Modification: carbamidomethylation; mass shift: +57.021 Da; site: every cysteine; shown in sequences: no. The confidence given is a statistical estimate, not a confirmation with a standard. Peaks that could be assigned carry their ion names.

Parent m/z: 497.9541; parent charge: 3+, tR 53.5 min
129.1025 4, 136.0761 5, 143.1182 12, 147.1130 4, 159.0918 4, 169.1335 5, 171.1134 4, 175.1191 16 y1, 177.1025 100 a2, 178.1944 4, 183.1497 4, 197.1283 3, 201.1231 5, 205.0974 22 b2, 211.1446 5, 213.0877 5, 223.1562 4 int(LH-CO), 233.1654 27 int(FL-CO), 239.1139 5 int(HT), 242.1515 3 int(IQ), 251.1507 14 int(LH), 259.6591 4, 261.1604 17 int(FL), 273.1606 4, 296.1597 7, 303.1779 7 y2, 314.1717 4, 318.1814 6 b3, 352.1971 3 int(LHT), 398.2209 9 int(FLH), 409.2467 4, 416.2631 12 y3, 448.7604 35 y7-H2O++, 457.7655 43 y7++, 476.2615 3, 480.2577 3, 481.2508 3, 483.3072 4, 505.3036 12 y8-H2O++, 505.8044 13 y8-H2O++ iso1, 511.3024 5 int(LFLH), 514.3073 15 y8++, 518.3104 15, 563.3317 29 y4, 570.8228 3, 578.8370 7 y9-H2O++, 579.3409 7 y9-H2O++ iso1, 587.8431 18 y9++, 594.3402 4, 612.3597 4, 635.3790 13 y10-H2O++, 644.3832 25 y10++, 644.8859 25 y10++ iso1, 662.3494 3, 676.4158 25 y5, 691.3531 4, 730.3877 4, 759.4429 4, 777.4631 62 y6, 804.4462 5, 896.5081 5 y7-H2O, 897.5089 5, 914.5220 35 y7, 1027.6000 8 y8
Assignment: GFLFLHTLFIQR
Posterior probability: 99%
Mods: none
Precursor mass error: +0.4 ppm
Explained intensity: 81%
Cleavages seen: 10 of 11
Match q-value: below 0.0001
Protein: Mitochondrial Rho GTPase 1 (RHOT1, Q8IXI2)
Protein positions: 250-261
Species: Homo sapiens
Measured neutral mass: 1490.840 Da
Order taken from the database: G1-F2

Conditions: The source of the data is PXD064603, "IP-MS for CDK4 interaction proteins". The sample was obtained from Homo sapiens. The sample: strain: HEK-293T; material: cells; genotype: Flag-CDK4 overexpression; treatment: anti-Flag immunoprecipitation; time: 48 h after transfection; extract: Flag M2-agarose pull-down, SDS-PAGE. The proteins underwent trypsin digestion. Measured on Orbitrap Fusion Lumos (HCD).